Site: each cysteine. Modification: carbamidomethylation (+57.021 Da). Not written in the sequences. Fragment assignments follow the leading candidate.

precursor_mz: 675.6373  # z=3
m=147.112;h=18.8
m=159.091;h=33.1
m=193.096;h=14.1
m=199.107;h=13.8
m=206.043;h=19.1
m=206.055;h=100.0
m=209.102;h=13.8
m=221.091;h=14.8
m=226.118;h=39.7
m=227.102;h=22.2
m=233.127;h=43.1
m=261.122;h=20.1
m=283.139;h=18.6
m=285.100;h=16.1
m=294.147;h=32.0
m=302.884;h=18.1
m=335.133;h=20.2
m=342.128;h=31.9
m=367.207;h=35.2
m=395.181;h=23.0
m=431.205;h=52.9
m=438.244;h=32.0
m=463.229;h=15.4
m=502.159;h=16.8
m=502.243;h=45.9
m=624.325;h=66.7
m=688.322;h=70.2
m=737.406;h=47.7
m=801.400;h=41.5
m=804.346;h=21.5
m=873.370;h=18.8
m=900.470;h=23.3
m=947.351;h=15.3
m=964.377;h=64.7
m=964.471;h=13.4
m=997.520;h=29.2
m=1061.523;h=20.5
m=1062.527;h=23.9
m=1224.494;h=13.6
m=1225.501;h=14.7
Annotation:
* 147.112 = y1 +K
* 294.147 = y2 +M[Oxidation]
* 431.205 = y3 +H
* 502.243 = y4 +A
* 688.322 = y5 +W
* 801.400 = y6 +L
* 964.471 = y7 +Y
* 1061.523 = y8 +P
* 221.091 = b2 +YG
* 335.133 = b3 +N
* 463.229 = b4 +K
* 804.346 = b7 +PED
* 964.377 = b8 +C
* 1224.494 = b10 +PY
* 367.207 = y3-CH4SO
* 438.244 = y4-CH4SO
* 624.325 = y5-CH4SO
* 737.406 = y6-CH4SO
* 900.470 = y7-CH4SO
* 997.520 = y8-CH4SO
* 947.351 = b8-NH3
* 193.096 = a2
* 199.107 = internal PE-CO
* 209.102 = internal AH
* 227.102 = internal PE
* 233.127 = internal PY-CO
* 261.122 = internal PY
* 285.100 = internal HM[Oxidation]
* 342.128 = internal PED
* 395.181 = internal WAH
* 502.159 = internal PEDC
* 159.091 = W immonium
* 1062.527 = y8 isotope
* 1225.501 = b10 isotope
What it could be:
- YGNKPEDCPYLWAHM[Oxidation]K - very high, 99%
Mods: oxidation on M15
Elemental formula: C91H129N23O26S2
Calculated monoisotopic mass: 2023.8921 Da
Mass error: -1.0 ppm
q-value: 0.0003
Neutral mass: 2023.890 Da
Residues whose order the peaks leave open: Y1-G2, P5-D7

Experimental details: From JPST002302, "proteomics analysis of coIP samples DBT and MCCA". This sample is of Mus musculus origin. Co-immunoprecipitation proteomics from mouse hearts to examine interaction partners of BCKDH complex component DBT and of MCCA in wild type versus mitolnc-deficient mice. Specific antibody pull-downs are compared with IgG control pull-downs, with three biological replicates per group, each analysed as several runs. Recorded for this sample: treatment: anti-DBT antibody pull-down. The sample was digested using trypsin. Acquisition: HCD on Q Exactive.